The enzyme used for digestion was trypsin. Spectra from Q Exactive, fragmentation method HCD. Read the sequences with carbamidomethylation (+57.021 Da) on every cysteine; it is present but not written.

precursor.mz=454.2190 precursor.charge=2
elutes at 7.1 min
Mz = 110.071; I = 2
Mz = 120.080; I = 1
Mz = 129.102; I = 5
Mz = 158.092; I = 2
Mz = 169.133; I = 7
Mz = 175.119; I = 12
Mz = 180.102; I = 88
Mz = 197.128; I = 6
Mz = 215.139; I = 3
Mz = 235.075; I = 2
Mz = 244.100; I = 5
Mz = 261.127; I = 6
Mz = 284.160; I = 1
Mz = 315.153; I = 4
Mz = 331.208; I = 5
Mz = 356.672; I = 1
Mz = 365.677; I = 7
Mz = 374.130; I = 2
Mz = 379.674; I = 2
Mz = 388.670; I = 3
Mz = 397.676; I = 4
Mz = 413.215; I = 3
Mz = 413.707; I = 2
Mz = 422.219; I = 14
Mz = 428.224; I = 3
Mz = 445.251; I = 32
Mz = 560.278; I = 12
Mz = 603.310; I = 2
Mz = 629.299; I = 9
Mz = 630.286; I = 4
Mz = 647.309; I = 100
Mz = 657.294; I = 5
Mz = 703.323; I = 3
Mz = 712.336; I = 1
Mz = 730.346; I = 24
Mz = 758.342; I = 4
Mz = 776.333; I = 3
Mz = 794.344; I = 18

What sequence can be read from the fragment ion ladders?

The 2+ precursor at m/z 454.2190 corresponds to a neutral mass of 906.423 Da.

Series: y; read from: C-terminus; start: water plus a proton (19.018):
y1 175.119: +156.101 = R
y? 331.208: +156.089 = a gap (could be R, or G + V, in either order)
y? 445.251: +114.043 = N
y? 560.278: +115.027 = D
y? 647.309: +87.031 = S
y? 794.344: +147.035 = M(+15.99)
From the final y ion to the full peptide (MH+): 113.09 = L/I

Sequence with mass gaps: LM[Oxidation]SDN<gap 156.089>R. Leu and Ile weigh the same, so both are written L.

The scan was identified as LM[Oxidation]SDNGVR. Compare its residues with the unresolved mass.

156.089: GV, 156.090 by calculation
The peptide's calculated mass is 906.423 Da.

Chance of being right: 99%
Marked peaks: 158.092: y1-NH3 | 175.119: y1 | 197.128: b2-CH4SO | 235.075: M[Oxidation]S internal | 261.127: b2 | 284.160: b3-CH4SO | 315.153: y6-H2O++ | 331.208: y3 | 365.677: y7-CH4SO++ | 374.130: SDNG internal | 388.670: y7-H2O++ | 397.676: y7++ | 422.219: parent-CH4SO++ | 428.224: y4-NH3 | 445.251: y4 | 560.278: y5 | 629.299: y6-H2O | 630.286: y6-NH3 | 647.309: y6 | 730.346: y7-CH4SO | 776.333: y7-H2O | 794.344: y7